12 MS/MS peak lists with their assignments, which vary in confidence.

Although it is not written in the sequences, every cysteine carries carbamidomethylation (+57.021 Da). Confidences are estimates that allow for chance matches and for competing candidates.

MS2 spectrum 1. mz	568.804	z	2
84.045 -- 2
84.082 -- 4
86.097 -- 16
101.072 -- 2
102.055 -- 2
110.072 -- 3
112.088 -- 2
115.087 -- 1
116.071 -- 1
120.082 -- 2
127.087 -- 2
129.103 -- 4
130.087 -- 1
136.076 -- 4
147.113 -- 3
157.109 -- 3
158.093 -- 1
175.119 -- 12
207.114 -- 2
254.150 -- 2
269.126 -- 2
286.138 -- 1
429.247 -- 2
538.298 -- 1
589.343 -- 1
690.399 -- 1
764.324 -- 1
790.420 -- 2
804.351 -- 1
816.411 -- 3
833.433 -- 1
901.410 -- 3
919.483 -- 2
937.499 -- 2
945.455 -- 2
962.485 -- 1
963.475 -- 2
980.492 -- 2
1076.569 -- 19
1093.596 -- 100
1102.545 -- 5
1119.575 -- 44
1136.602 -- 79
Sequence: RFGGMK[Carbamyl]IER - 30%; or other - 70%
Fragment ions:
* 84.045 = E-H2O immonium
* 86.097 = L/I immonium
* 102.055 = E immonium
* 112.088 = R-NH3 immonium
* 120.082 = F immonium
* 157.109 = y1-H2O
* 158.093 = y1-NH3
* 175.119 = y1
* 816.411 = b7-NH3
* 833.433 = b7
* 945.455 = b8-NH3
* 962.485 = b8
* 963.475 = y8-NH3
* 980.492 = y8
* 1136.602 = precursor

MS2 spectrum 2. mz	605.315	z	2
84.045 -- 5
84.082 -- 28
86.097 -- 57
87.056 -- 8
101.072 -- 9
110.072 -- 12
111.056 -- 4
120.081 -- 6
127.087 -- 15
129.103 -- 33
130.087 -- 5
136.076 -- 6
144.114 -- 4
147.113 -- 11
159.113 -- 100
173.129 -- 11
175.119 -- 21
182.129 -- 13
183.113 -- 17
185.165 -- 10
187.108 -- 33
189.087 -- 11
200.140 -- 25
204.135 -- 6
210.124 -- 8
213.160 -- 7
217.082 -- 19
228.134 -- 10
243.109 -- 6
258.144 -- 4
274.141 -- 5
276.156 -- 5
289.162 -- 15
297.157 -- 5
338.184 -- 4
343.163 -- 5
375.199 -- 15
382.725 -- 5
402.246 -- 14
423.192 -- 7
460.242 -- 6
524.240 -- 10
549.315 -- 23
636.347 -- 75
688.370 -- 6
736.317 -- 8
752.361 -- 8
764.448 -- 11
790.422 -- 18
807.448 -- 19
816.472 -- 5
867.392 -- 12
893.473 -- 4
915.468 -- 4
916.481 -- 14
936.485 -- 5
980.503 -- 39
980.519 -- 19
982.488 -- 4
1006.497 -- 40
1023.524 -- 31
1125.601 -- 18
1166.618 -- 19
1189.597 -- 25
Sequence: SVSEK[Carbamyl]SFINR - 90%
Theoretical neutral mass: 1208.6150 Da; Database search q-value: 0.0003; Protein match: Putative 4-hydroxy-4-methyl-2-oxoglutarate aldolase (HWQ14_06315, A0A7H8UD24); Residues: 2-11
Fragment ions:
* 84.045 = E-H2O immonium
* 86.097 = L/I immonium
* 87.056 = N immonium
* 120.081 = F immonium
* 159.113 = a2
* 175.119 = y1
* 187.108 = b2
* 189.087 = int. SE-CO
* 200.140 = int. IN-CO
* 217.082 = int. SE
* 228.134 = int. IN
* 274.141 = b3
* 289.162 = y2
* 402.246 = y3
* 549.315 = y4
* 636.347 = y5
* 790.422 = y6-NH3
* 807.448 = y6
* 936.485 = y7
* 1006.497 = y8-NH3
* 1023.524 = y8

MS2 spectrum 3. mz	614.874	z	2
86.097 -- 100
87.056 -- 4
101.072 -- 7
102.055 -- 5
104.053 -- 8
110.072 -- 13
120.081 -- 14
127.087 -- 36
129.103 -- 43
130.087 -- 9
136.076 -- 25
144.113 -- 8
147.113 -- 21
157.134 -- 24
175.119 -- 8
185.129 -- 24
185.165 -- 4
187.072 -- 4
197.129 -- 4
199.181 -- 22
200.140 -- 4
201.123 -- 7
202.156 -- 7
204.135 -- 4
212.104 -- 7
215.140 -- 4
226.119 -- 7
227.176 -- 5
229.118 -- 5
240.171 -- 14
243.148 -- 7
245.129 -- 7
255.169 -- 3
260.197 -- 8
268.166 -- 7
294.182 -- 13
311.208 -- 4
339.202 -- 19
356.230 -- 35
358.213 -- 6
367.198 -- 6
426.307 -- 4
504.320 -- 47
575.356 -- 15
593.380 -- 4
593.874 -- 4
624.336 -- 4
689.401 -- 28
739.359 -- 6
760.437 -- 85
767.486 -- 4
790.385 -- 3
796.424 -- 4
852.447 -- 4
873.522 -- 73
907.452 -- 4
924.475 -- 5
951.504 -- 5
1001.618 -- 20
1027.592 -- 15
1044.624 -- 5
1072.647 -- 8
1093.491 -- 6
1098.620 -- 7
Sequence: LAK[Carbamyl]LANAPFIK - 90%
Theoretical neutral mass: 1227.7339 Da; Protein match: ATP-dependent protease ATPase subunit HslU (hslU, A0A144L5S5); Residues: 70-80
Fragment ions:
* 86.097 = L/I immonium
* 87.056 = N immonium
* 120.081 = F immonium
* 129.103 = y1-H2O
* 130.087 = y1-NH3
* 147.113 = y1
* 157.134 = a2
* 185.129 = b2
* 243.148 = int. AK[Carbamyl]
* 245.129 = int. PF
* 260.197 = y2
* 339.202 = b3-NH3
* 356.230 = b3
* 358.213 = int. PFI
* 504.320 = y4
* 575.356 = y5
* 689.401 = y6
* 760.437 = y7
* 873.522 = y8
* 1027.592 = y9-NH3
* 1044.624 = y9

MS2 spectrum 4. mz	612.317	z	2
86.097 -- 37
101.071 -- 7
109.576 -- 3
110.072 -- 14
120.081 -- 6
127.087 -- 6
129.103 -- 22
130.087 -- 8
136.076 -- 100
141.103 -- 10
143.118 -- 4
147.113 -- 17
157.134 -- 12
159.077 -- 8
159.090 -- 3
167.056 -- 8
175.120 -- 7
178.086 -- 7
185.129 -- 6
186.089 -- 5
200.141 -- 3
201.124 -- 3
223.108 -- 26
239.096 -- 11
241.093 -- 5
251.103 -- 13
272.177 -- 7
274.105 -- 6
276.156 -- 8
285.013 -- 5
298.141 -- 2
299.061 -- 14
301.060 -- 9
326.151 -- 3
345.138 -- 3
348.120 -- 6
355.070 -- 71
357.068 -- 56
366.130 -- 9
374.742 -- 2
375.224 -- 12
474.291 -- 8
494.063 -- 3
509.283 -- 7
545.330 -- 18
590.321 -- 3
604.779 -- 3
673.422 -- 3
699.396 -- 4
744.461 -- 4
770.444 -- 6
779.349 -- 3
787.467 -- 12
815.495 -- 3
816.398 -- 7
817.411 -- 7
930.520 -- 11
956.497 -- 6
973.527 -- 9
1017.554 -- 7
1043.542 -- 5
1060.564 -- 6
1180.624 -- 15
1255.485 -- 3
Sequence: YSDAAK[Carbamyl]AVVEK - 90%
Theoretical neutral mass: 1222.6194 Da; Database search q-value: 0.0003
Fragment ions:
* 129.103 = y1-H2O
* 130.087 = y1-NH3
* 136.076 = Y immonium
* 147.113 = y1
* 223.108 = a2
* 251.103 = b2
* 274.105 = int. SDA
* 276.156 = y2
* 345.138 = int. SDAA
* 348.120 = b3-H2O
* 366.130 = b3
* 375.224 = y3
* 474.291 = y4
* 545.330 = y5
* 770.444 = y7-NH3
* 787.467 = y7
* 956.497 = y9-NH3
* 973.527 = y9
* 1043.542 = y10-NH3
* 1060.564 = y10

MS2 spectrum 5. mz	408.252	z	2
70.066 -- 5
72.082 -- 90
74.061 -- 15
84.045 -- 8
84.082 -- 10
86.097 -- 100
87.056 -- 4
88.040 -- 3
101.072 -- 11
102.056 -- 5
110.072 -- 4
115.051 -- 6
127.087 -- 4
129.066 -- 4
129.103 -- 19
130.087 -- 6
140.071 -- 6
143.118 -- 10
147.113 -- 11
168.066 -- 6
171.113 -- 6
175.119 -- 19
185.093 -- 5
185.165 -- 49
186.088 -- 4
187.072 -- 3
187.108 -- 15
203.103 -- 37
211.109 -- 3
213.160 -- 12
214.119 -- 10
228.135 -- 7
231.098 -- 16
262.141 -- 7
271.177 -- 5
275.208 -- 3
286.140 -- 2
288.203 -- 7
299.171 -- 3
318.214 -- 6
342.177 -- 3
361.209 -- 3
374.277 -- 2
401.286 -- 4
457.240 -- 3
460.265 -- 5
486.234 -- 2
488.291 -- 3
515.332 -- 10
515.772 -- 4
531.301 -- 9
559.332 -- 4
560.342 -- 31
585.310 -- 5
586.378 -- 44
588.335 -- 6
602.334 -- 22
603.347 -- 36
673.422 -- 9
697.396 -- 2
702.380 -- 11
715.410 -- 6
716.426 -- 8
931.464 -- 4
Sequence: VLGEVK[Carbamyl]K - 50%; or other - 50%
Fragment ions:
* 72.082 = V immonium
* 84.045 = E-H2O immonium
* 84.082 = K-NH3 immonium
* 86.097 = L/I immonium
* 102.056 = E immonium
* 129.103 = y1-H2O
* 130.087 = y1-NH3
* 143.118 = int. LG-CO
* 147.113 = y1
* 171.113 = int. LG
* 185.165 = a2
* 187.072 = int. GE
* 213.160 = b2
* 271.177 = int. VK[Carbamyl]
* 286.140 = int. GEV
* 318.214 = y2
* 457.240 = int. GEVK[Carbamyl]
* 603.347 = y5
* 716.426 = y6

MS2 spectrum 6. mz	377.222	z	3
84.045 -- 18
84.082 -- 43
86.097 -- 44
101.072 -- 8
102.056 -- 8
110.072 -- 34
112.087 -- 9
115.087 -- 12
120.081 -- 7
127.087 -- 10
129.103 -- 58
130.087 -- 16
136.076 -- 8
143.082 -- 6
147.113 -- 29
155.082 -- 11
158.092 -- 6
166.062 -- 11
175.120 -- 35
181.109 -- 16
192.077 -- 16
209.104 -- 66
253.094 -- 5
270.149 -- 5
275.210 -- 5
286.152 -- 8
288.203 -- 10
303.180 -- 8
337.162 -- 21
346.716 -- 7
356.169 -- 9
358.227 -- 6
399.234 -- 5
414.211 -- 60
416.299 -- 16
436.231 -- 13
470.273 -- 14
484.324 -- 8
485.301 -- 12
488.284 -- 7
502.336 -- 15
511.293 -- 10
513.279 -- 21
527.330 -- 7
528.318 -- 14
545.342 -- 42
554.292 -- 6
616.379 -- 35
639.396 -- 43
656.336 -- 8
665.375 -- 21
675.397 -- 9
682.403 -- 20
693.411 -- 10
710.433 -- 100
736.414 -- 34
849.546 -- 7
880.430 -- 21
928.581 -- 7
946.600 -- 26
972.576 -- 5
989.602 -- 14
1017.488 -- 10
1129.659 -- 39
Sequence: REQVAELRK selected as M+1 - 99%
Theoretical neutral mass: 1127.6411 Da; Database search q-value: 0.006; Protein match: Pyruvate-flavodoxin oxidoreductase (nifJ, A0A7H8UJY2); Residues: 926-934
Fragment ions:
* 84.045 = E-H2O immonium
* 84.082 = K-NH3 immonium
* 86.097 = L/I immonium
* 101.072 = Q immonium
* 102.056 = E immonium
* 112.087 = R-NH3 immonium
* 129.103 = y1-H2O
* 130.087 = y1-NH3
* 147.113 = y1
* 286.152 = b2
* 358.227 = y6^2+
* 399.234 = int. ELR
* 414.211 = b3
* 416.299 = y3
* 470.273 = int. AELR
* 513.279 = b4
* 527.330 = y4-H2O
* 528.318 = y4-NH3
* 545.342 = y4
* 616.379 = y5

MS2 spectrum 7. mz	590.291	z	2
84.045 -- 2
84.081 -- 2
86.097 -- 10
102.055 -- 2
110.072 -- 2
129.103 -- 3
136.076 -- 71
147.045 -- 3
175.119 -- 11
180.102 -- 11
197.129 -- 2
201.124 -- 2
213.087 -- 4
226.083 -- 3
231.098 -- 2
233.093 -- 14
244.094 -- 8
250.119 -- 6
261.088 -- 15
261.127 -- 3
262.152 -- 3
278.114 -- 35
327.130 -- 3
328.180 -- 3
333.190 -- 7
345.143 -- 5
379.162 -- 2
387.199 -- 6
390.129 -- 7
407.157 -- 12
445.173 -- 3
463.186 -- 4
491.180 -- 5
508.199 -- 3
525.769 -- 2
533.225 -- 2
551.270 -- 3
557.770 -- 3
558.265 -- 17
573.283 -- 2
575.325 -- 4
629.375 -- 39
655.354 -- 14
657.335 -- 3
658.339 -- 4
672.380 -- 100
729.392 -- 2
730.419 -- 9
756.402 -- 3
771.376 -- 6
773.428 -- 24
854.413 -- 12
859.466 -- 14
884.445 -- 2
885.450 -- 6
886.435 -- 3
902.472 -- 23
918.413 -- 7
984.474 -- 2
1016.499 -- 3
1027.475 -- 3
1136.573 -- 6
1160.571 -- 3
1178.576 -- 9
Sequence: YNETPAK[Carbamyl]ASR - 90%
Theoretical neutral mass: 1178.5680 Da; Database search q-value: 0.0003
Fragment ions:
* 84.045 = E-H2O immonium
* 102.055 = E immonium
* 136.076 = Y immonium
* 175.119 = y1
* 213.087 = int. ET-H2O
* 226.083 = int. NE-H2O
* 231.098 = int. ET
* 244.094 = int. NE
* 250.119 = a2
* 261.088 = b2-NH3
* 262.152 = y2
* 278.114 = b2
* 327.130 = int. NET-H2O
* 328.180 = y6-NH3^2+
* 333.190 = y3
* 345.143 = int. NET
* 379.162 = a3
* 390.129 = b3-NH3
* 407.157 = b3
* 491.180 = b4-NH3
* 575.325 = y5
* 655.354 = y6-NH3
* 672.380 = y6
* 756.402 = y7-NH3
* 773.428 = y7
* 885.450 = y8-NH3
* 902.472 = y8

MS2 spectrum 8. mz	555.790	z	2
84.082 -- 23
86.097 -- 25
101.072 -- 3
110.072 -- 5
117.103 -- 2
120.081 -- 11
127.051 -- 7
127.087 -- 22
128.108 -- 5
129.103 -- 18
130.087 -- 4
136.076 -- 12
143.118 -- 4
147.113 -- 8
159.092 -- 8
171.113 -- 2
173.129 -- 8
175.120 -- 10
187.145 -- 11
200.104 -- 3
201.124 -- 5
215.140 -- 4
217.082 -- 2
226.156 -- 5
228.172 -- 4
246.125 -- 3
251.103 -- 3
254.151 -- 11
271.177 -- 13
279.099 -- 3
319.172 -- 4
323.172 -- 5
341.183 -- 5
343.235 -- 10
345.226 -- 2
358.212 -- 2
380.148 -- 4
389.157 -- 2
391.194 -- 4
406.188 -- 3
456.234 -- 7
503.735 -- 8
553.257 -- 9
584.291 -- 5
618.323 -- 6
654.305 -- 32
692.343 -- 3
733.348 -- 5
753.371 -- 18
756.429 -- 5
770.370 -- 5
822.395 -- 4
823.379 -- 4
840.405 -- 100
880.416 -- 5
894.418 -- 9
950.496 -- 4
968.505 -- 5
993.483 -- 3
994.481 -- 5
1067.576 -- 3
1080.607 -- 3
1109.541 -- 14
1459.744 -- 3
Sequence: VK[Carbamyl]SVTFCAR - 65%; or [Carbamyl]-VKSVTFCAR - 15%; or other - 20%
Same sequence; the site is what is uncertain.
Fragment ions (best match):
* 120.081 = F immonium
* 173.129 = int. VT-CO
* 175.120 = y1
* 201.124 = int. VT
* 254.151 = b2-NH3
* 271.177 = b2
* 341.183 = b3-NH3
* 358.212 = b3
* 389.157 = y3-NH3
* 406.188 = y3
* 553.257 = y4
* 654.305 = y5
* 753.371 = y6
* 822.395 = y7-H2O
* 823.379 = y7-NH3
* 840.405 = y7
* 994.481 = y8-NH3

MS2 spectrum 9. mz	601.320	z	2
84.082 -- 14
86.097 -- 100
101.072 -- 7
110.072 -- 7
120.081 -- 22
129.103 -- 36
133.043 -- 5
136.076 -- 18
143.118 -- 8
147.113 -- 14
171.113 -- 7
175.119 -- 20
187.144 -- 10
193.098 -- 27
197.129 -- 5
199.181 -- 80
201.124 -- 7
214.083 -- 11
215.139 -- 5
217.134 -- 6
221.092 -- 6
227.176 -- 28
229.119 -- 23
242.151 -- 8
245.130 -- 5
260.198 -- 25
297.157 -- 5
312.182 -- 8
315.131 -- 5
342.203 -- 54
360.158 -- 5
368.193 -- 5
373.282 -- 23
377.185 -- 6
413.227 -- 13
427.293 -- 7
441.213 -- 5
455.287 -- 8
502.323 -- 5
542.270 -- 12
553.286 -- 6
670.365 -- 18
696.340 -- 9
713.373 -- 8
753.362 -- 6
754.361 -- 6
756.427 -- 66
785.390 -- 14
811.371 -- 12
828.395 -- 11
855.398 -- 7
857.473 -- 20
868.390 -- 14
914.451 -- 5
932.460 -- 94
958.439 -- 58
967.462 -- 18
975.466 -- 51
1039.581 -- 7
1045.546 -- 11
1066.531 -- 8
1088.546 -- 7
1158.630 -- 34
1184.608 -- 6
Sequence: LIFDK[Carbamyl]ETHR - 80%; or other - 20%
Fragment ions:
* 86.097 = L/I immonium
* 110.072 = H immonium
* 120.081 = F immonium
* 175.119 = y1
* 199.181 = a2
* 227.176 = b2
* 312.182 = y2
* 413.227 = y3
* 542.270 = y4
* 696.340 = y5-NH3
* 713.373 = y5
* 811.371 = y6-NH3
* 828.395 = y6
* 958.439 = y7-NH3
* 975.466 = y7
* 1088.546 = y8

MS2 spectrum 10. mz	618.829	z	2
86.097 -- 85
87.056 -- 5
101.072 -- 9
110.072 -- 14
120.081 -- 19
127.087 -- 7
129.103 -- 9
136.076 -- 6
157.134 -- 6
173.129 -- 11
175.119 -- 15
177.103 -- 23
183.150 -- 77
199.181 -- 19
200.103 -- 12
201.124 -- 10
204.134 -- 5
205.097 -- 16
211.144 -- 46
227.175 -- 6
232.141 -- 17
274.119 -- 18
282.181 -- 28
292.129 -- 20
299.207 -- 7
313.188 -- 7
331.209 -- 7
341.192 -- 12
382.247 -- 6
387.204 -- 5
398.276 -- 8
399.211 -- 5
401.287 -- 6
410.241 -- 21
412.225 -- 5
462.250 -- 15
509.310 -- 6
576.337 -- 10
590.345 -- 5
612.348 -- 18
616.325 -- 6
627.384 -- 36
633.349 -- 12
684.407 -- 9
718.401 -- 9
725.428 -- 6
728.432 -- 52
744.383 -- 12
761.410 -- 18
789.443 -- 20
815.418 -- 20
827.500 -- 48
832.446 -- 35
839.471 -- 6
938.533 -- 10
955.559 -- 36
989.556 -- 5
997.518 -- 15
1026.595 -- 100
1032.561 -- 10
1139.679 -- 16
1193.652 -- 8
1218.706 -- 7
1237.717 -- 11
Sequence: GFSLAQK[Carbamyl]MVGR - 90%
Theoretical neutral mass: 1235.6445 Da; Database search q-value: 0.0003; Protein match: Aconitate hydratase B (acnB, A0A3R9FVS6); Residues: 381-391
Fragment ions:
* 86.097 = L/I immonium
* 101.072 = Q immonium
* 120.081 = F immonium
* 175.119 = y1
* 177.103 = a2
* 205.097 = b2
* 232.141 = y2
* 274.119 = b3-H2O
* 292.129 = b3
* 313.188 = int. LAQ
* 331.209 = y3
* 387.204 = b4-H2O
* 462.250 = y4
* 616.325 = y5-NH3
* 633.349 = y5
* 744.383 = y6-NH3
* 761.410 = y6
* 815.418 = y7-NH3
* 832.446 = y7
* 1032.561 = y9

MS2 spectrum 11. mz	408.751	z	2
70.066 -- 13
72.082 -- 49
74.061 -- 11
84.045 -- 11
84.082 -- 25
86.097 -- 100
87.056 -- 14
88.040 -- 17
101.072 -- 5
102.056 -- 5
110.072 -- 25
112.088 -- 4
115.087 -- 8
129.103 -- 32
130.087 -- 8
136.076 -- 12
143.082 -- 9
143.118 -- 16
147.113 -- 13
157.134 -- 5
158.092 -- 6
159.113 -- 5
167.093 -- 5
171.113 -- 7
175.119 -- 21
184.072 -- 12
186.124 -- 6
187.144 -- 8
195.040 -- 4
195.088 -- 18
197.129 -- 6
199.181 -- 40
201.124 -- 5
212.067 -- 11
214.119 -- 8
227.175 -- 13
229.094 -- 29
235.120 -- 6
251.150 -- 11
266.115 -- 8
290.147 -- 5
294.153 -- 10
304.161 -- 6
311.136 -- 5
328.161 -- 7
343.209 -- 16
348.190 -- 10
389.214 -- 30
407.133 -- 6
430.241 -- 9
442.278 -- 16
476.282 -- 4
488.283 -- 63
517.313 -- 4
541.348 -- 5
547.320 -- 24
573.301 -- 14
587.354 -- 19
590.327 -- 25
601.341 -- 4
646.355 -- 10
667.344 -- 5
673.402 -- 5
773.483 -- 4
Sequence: LLAK[Carbamyl]SGGK - 25%; or other - 75%
Fragment ions:
* 84.082 = K-NH3 immonium
* 86.097 = L/I immonium
* 129.103 = y1-H2O
* 130.087 = y1-NH3
* 147.113 = y1
* 186.124 = y2-H2O
* 199.181 = a2
* 227.175 = b2
* 343.209 = y7-H2O^2+
* 348.190 = y4
* 573.301 = y6-NH3
* 590.327 = y6

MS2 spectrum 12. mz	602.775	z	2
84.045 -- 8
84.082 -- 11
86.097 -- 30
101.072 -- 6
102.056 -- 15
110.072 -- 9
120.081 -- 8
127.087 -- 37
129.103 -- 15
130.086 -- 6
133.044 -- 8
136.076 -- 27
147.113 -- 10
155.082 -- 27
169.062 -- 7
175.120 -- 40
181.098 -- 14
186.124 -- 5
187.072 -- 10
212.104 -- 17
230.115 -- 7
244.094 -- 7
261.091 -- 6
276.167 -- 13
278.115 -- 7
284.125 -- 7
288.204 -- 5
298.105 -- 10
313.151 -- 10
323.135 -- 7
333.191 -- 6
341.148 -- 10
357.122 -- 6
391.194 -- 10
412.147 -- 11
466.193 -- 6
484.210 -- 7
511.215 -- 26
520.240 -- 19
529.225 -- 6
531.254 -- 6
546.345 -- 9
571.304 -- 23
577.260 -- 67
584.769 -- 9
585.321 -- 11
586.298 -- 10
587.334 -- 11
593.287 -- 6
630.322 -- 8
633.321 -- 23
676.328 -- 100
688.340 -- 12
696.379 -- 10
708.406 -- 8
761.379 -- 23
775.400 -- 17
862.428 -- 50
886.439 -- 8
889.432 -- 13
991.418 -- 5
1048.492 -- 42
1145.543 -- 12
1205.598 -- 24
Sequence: EGENVVGS[Formyl]ETR - 85%; or other - 15%
Theoretical neutral mass: 1203.5368 Da; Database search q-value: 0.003; Protein match: Protein RecA (recA, A0AB37VF55); Residues: 234-244
Fragment ions:
* 84.045 = E-H2O immonium
* 102.056 = a1
* 169.062 = b2-H2O
* 175.120 = y1
* 187.072 = b2
* 276.167 = y2
* 298.105 = b3-H2O
* 412.147 = b4-H2O
* 511.215 = b5-H2O
* 520.240 = y4
* 529.225 = b5
* 577.260 = y5
* 676.328 = y6
* 775.400 = y7

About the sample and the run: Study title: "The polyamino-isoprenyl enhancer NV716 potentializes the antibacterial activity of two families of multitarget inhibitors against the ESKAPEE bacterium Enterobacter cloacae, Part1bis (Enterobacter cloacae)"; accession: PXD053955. Derived from Enterobacter cloacae. Protein digestion was performed with trypsin. What were the spectra measured on? Q Exactive Plus. Multiply charged fragments may be listed at their singly charged m/z, since the data were charge-deconvoluted.